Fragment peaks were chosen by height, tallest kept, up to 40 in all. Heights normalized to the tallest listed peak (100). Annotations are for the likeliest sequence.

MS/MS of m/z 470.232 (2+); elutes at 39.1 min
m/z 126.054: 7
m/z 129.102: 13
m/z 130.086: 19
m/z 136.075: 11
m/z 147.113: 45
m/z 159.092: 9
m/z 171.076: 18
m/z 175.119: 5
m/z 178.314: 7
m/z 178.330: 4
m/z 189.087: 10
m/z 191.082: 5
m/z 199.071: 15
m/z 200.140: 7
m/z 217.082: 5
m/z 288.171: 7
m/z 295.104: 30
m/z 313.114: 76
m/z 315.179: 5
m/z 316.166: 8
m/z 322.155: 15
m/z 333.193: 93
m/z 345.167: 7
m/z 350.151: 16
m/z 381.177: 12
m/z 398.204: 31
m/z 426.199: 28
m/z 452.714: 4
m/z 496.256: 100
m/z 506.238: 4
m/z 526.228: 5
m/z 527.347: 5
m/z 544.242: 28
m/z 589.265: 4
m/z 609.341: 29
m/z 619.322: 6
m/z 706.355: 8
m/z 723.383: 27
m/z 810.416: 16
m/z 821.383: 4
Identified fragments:
y1 +K: 147.113
y2 +W: 333.193
y3 +Y: 496.256
y4 +L: 609.341
y5 +N: 723.383
y6 +S: 810.416
b2 +ES: 217.082
y1-H2O: 129.102
y1-NH3: 130.086
y2-NH3: 316.166
y5-NH3: 706.355
b2-H2O: 199.071
b3-H2O: 313.114
b4-H2O: 426.199
b5-H2O: 589.265
a2: 189.087
int(YW-CO): 322.155
int(YW): 350.151
immonium Y: 136.075
immonium W: 159.092
Top hit: ESNLYWK, probability 99%
Modifications: none
Chemical formula: C44H62N10O13
Calculated monoisotopic mass: 938.4498 Da
Intensity explained: 73%
Cleavages seen: 6 of 6
Measured neutral mass: 938.449 Da
Order taken from the database: none

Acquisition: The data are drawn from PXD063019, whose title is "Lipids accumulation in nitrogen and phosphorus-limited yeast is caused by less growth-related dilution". The study's record names Yarrowia lipolytica and Rhodotorula toruloides. Conditions of this sample: strain: IFO0880; material: cells; method: label-free data-dependent acquisition, Orbitrap Fusion Lumos. Digestion was done with trypsin. Fragmentation method: HCD.